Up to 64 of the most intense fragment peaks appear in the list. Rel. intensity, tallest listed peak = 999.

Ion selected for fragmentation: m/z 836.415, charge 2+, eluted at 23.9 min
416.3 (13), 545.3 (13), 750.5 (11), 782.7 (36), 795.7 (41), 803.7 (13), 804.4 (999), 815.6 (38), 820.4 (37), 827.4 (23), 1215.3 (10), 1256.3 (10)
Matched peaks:
y4 416.3
y5 +E 545.3
b4 750.5
y7-NH3 804.4
precursor-H2O++ 827.4
Interpretation: (+229.16)-YTQQTM(+15.99)EEALGR (confidence 0.90)
Elemental formula: C67[13C]4H115N18[15N]O25S | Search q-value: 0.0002 | Protein match: von Willebrand factor A domain-containing protein 5A (VWA5A, O00534) | Protein positions: 345-356 | Taxon: Homo sapiens | Stretches of unproven order: Y1-Q4, T5-E7, A9-R12

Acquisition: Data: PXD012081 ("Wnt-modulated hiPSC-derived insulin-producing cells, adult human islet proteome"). The sample was sourced from Homo sapiens. Sample details: run type: fraction series; material: hiPSC-derived pancreatic endocrine cells and adult pancreatic islets (mixed in TMT pool); extract: basic pH reversed-phase peptide fraction. Proteins were digested with trypsin. Fragment spectra were generated by CID and measured on Orbitrap Fusion. Fragments were measured at unit resolution, so match them within 0.5 m/z.